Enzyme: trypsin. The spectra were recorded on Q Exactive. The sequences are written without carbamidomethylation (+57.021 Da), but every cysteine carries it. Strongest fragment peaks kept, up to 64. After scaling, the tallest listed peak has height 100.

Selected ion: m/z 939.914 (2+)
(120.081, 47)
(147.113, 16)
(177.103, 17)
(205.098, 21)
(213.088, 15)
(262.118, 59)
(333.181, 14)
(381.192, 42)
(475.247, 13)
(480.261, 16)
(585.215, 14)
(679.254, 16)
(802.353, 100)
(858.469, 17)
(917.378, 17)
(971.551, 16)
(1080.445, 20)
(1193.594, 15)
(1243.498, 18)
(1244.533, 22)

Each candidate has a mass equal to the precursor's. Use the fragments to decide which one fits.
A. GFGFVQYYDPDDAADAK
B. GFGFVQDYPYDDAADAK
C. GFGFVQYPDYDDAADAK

It's A: GFGFVQYYDPDDAADAK.

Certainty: 0.99
Ions assigned:
120.081 imm F
147.113 y1
177.103 a2
205.098 b2
213.088 int DP
262.118 b3
333.181 y3
475.247 y5
585.215 int PDDAAD
802.353 y8
917.378 y9
1080.445 y10
1243.498 y11